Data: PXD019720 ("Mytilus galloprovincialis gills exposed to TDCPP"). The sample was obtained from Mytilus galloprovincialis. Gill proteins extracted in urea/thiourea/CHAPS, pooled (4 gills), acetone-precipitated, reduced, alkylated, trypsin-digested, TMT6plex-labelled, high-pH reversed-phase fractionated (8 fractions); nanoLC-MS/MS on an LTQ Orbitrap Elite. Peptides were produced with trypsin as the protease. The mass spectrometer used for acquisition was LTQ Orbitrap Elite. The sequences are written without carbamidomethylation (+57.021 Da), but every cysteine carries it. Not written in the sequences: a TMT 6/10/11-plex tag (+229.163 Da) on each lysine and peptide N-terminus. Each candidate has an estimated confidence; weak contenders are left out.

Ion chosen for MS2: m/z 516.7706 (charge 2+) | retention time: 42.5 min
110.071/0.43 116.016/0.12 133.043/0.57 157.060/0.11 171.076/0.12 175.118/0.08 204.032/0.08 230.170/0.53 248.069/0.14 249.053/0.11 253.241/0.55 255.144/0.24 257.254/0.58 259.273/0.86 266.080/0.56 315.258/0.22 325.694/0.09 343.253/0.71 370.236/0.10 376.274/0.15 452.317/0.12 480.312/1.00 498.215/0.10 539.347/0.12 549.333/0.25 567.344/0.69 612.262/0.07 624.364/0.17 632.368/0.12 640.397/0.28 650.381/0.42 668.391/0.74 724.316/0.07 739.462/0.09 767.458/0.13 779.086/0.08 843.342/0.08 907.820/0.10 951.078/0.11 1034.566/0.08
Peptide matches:
- IHSTVCS - 0.95
Modified residues: only the fixed ones | Molecular formula: C40[13C]4H74N11[15N]O14S | Matched intensity: 63% | Backbone bonds with an ion: 5 of 6 | Protein match: glutamine--fructose-6-phosphate transaminase (isomerizing) (MGAL_10B021185, A0A8B6F0E5) | Species: Mytilus galloprovincialis | Observed mass: 1031.527 Da | Order taken from the database: C6-S7
Peak identities: b2 (480.312) | b4 (668.391) | b1 (343.253) | b3 (567.344) | imm(C(cam)) (133.043) | y2 (266.080) | tag ion (230.170) | imm(H) (110.071) | b4-H2O (650.381) | a4 (640.397) | b3-H2O (549.333) | a1 (315.258) | y2-H2O (248.069) | b5 (767.458) | a3 (539.347) | a2 (452.317) | a5 (739.462) | b4-H2O²⁺ (325.694)